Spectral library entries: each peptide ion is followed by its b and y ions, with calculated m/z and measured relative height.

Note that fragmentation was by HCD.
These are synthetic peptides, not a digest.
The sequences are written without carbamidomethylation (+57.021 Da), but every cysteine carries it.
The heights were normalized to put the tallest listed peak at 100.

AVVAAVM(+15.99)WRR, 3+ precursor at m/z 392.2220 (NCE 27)
171.113 29 b2
175.119 6 y1
270.181 3 b3
382.205 3 y5^2
417.724 16 y6^2
453.242 55 y7^2
502.777 100 y8^2
552.311 4 y9^2

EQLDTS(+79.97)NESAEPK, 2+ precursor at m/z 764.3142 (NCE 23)
244.166 100 y2
258.108 33 b2
371.193 17 b3
373.208 28 y3
444.245 9 y4
486.219 9 b4
531.277 22 y5
635.764 35 y11^2
699.793 10 y12^2
774.363 11 y7
941.361 25 y8
1042.409 34 y9
1155.420 7 b10
1157.436 48 y10
1270.520 36 y11
1284.463 19 b11

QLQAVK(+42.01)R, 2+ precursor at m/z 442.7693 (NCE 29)
175.119 27 y1
242.150 17 b2
322.198 4 y5^2
345.224 48 y2
370.208 3 b3
444.293 43 y3
515.330 95 y4
643.389 100 y5
756.473 11 y6

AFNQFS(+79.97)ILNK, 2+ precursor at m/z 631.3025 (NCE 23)
147.113 25 y1
219.113 41 b2
261.156 66 y2
333.156 21 b3
374.240 35 y3
461.214 31 b4
487.324 14 y4
522.250 100 y8^2
595.784 29 y9^2
608.283 21 b5
654.322 50 y5
801.391 55 y6
929.449 11 y7
1043.492 86 y8